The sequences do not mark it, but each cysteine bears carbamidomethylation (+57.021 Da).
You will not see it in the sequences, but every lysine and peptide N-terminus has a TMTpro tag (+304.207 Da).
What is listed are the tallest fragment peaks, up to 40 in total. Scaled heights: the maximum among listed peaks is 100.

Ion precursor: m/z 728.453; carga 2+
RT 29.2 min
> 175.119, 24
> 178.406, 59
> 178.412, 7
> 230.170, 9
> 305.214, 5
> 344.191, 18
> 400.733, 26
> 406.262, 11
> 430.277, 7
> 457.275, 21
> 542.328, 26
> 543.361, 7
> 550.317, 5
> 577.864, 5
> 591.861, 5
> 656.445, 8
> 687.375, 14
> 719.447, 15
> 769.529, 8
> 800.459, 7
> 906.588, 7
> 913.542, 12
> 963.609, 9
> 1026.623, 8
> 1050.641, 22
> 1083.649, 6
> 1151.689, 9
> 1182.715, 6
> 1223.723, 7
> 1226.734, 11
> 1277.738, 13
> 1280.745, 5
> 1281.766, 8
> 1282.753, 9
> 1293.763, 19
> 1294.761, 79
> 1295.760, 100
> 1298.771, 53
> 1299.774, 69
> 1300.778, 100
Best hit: TSGHLLLGVVR
Reliability: 99%
Close rivals: n/a
Molecular formula: C59[13C]7H115N17[15N]2O17; Monoisotopic mass: 1454.8894 Da; Intensity explained: 31%; Bond coverage: 10 of 10; Neutral mass: 1454.891 Da; Residues whose order the peaks leave open: none
Peak assignments: 175.12 y1; 305.21 whole tag; 400.73 b5^2; 406.26 b1; 430.28 y4; 457.28 b6^2; 542.33 b8^2; 543.36 y5; 550.32 b3; 591.86 b9^2; 656.45 y6; 687.38 b4; 719.45 p-H2O^2; 769.53 y7; 800.46 b5; 906.59 y8; 913.54 b6; 963.61 y9; 1026.62 b7; 1050.64 y10; 1083.65 b8; 1182.72 b9

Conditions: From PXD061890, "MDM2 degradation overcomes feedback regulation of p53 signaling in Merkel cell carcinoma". Sample from Homo sapiens. The study tests whether degrading MDM2 (KTX-049, KT-253) activates p53 more potently than inhibiting it (DS-3032) in Merkel cell carcinoma. In this dataset, virus-positive MCC cell lines MKL-1 and WaGa were treated in triplicate with DMSO, KTX-049 or DS-3032 for 1 or 24 h. Their proteomes were profiled by TMT multiplexing, with each run being one fraction of a cell-line plex. Proteins were subjected to digestion with trypsin. The measurements used Orbitrap Fusion Lumos as the mass spectrometer and HCD for fragmentation.